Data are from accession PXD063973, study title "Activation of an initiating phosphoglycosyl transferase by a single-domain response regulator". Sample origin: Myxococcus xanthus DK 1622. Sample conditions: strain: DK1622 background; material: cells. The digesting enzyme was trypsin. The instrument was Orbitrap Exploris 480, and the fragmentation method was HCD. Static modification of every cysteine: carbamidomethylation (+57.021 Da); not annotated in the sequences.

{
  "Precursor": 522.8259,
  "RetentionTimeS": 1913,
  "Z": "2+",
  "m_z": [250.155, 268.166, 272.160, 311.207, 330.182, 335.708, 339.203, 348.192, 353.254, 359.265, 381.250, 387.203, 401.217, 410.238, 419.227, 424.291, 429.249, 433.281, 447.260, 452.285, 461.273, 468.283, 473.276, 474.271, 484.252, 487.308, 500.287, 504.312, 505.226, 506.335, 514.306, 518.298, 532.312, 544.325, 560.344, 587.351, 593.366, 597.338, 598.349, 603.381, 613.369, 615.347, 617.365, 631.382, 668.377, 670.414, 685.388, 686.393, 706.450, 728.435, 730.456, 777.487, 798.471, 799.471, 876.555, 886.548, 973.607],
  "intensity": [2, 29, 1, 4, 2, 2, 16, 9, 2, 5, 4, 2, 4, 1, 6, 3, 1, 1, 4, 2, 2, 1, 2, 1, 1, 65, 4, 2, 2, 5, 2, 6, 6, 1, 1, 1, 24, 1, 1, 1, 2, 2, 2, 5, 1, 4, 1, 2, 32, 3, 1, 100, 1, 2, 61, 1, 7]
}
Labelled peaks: y3 +LVK (359.27), y4 +F (506.34), y5 +S (593.37), y6 +I (706.45), y7 +A (777.49), y8 +V (876.56), y9 +P (973.61), y9(2+) (487.31), b3 +APV (268.17), b4 +A (339.20), b5 +I (452.29), b7 +SF (686.39), b8 +L (799.47), b3-H2O (250.16), b7-H2O (668.38), a4 (311.21), a5 (424.29), internal AIS (272.16), internal ISF-H2O (330.18), internal ISF (348.19), internal PVAI (381.25), internal AISF (419.23), internal SFLV (447.26), internal ISFL (461.27), internal PVAIS (468.28), internal PVAISF (615.35)
Shortlist:
* APVAISFLVK - almost certain
Mods: none
Monoisotopic mass: 1043.6379 Da
Precursor error: -0.6 ppm
Cleavages seen: 8 of 9
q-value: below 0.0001
Neutral mass: 1043.637 Da